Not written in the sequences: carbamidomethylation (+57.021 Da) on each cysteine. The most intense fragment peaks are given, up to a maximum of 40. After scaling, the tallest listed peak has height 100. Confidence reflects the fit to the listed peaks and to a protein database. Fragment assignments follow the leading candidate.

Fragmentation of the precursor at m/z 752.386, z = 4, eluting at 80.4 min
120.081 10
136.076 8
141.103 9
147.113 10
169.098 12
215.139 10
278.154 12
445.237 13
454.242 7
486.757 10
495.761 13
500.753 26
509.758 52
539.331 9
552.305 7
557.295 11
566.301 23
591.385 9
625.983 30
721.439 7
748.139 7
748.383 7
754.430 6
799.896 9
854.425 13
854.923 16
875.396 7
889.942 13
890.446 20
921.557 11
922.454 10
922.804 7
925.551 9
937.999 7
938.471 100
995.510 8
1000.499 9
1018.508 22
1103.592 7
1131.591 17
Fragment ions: [(147.113, "y1 +K"), (278.154, "y2 +M"), (854.425, "y14++"), (889.942, "y15++ +A"), (938.471, "y16++ +P"), (625.983, "y16+++"), (890.446, "b8"), (1018.508, "b9 +Q"), (509.758, "b9++"), (1131.591, "b10 +L"), (566.301, "b10++"), (1000.499, "b9-H2O"), (500.753, "b9-H2O++"), (557.295, "b10-H2O++"), (215.139, "a2"), (1103.592, "a10"), (141.103, "int(AP-CO)"), (169.098, "int(AP)"), (454.242, "int(RAPE)"), (120.081, "immonium F"), (854.923, "y14++ 13C")]
Assignment: ELHRAPEGQLPAFNEDGLRQVLEEMK
Posterior probability: 0.90
Mods: none
Chemical formula: C130H208N38O42S
Monoisotopic mass: 3005.5029 Da
Backbone bonds with an ion: 7 of 25
Source protein: DNA replication complex GINS protein PSF1 (GINS1, Q14691)
Position in protein: 12-37
Species: Homo sapiens

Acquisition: The sample was obtained from Homo sapiens. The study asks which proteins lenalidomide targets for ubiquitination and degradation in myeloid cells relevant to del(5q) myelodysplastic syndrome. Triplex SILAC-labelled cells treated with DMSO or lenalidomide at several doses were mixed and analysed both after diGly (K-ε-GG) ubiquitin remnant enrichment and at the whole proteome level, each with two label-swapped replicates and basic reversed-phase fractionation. The sample: extract: whole proteome; method: triplex SILAC (light/medium/heavy), basic reversed-phase fractionation, Q Exactive; silac mix: light DMSO, medium lenalidomide 1 uM, heavy lenalidomide 10 uM; fraction: 12. Protein digestion was performed with trypsin. The data were collected using HCD fragmentation.